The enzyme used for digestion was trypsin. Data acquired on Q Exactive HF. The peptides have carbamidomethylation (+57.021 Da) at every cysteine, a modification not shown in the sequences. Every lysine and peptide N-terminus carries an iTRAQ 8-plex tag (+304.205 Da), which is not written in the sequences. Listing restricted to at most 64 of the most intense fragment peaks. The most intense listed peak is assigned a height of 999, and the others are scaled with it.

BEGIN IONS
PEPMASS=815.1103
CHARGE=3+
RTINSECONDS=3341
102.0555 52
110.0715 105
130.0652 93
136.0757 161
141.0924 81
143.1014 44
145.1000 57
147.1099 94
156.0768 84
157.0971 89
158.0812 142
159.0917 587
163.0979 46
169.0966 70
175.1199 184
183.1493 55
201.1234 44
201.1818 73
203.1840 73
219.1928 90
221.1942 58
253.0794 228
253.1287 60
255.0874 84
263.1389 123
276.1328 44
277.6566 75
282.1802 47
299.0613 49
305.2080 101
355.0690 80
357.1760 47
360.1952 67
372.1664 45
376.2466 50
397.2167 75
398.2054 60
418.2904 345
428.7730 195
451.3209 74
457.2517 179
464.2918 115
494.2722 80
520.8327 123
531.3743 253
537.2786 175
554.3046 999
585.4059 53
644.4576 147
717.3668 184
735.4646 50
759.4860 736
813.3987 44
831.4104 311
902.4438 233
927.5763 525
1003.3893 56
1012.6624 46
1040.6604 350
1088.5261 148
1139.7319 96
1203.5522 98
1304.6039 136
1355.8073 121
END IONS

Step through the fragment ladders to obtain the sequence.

The 3+ precursor ion, m/z 815.1103, has neutral mass 2442.309 Da.

From a start of water plus a proton (19.018), the y ions read from the C-terminal end:
y1 175.1199: +156.1021 = R
y3 360.1952: +185.0753 = a gap (could be A + N, or G + Q, in either order)
y4 457.2517: +97.0565 = P
y5 554.3046: +97.0529 = P
y6 717.3668: +163.0622 = Y
y7 831.4104: +114.0436 = N
y8 902.4438: +71.0334 = A
y9 1088.5261: +186.0823 = W
y10 1203.5522: +115.0261 = D
y11 1304.6039: +101.0517 = T
MH+ exceeds the last y ion by 1138.71, corresponding to unidentified residues

b series (read from the N-terminus; start 1.007, a proton):
b1 418.2904: +417.2831 = L/I with the terminal +304.21
b2 531.3743: +113.0839 = L/I
b3 644.4576: +113.0833 = L/I
b4 759.4860: +115.0284 = D
b6 927.5763: +168.0903 = a gap (could be A + P, in either order)
b7 1040.6604: +113.0841 = L/I
b8 1139.7319: +99.0715 = V
b10 1355.8073: +216.0754 = a gap (could be D + T, or E + S, in either order)

Sequence with mass gaps: LLLD[gap 168.0903]LVTDWANYPP[gap 185.0753]R. Read L as L or I.

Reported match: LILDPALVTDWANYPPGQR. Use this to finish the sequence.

PA weighs 168.090, for the gap of 168.0903.
GQ weighs 185.080, for the gap of 185.0753.
The whole peptide comes to 2442.321 Da, against 2442.309 measured.

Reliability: 99%
Peak identities:
  554.3046 y5
  759.4860 b4
  159.0917 imm(W)
  927.5763 b6
  1040.6604 b7
  418.2904 b1
  831.4104 y7
  531.3743 b2
  902.4438 y8
  717.3668 y6
  175.1199 y1
  457.2517 y4
  537.2786 y5-NH3
  136.0757 imm(Y)
  1088.5261 y9
  644.4576 b3
  1304.6039 y11
  1355.8073 b10
  1203.5522 y10
  1139.7319 b8
  277.6566 y5^2
  169.0966 int. PA
  360.1952 y3
  282.1802 int. PAL
  1012.6624 a7
  372.1664 int. WAN
  201.1234 int. VT